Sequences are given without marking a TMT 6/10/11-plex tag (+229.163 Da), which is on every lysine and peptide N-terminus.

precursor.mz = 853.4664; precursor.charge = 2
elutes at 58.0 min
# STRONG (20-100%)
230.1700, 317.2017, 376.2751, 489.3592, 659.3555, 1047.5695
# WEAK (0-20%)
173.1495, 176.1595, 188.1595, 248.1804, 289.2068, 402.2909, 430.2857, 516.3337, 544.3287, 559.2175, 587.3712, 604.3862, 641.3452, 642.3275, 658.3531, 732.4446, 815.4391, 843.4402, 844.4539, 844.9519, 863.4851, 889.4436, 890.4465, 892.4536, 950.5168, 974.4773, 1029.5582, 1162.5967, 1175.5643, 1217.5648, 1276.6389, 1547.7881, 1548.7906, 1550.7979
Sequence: SINDPSMQDLK
Confidence: 99%
Could also be: none
Calculated mass: 1704.9122 Da
Bonds covered: 10 of 10
Observed mass: 1704.918 Da
Order not fixed by the main ion series: none
Peak annotations:
* 230.1700 = intact tag
* 289.2068 = a1
* 317.2017 = b1
* 376.2751 = y1
* 402.2909 = a2
* 430.2857 = b2
* 489.3592 = y2
* 516.3337 = a3
* 544.3287 = b3
* 559.2175 = internal PSMQD
* 604.3862 = y3
* 641.3452 = b4-18
* 642.3275 = b4-17
* 659.3555 = b4
* 732.4446 = y4
* 843.4402 = b6
* 844.4539 = precursor-18^2+
* 844.9519 = precursor-17^2+
* 863.4851 = y5
* 950.5168 = y6
* 974.4773 = b7
* 1029.5582 = y7-18
* 1047.5695 = y7
* 1162.5967 = y8
* 1217.5648 = b9
* 1276.6389 = y9

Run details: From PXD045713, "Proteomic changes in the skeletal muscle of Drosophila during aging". The analysed material came from Drosophila melanogaster. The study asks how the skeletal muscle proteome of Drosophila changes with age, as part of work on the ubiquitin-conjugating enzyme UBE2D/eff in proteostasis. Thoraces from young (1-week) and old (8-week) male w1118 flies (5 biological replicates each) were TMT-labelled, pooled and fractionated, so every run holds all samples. Sample conditions: run type: fraction series; strain: w1118; material: thorax (skeletal muscle), male; mixed conditions: age 1 week and 8 weeks; fraction: 12. The digesting enzyme was trypsin. How were the spectra acquired? On Orbitrap Fusion, using HCD.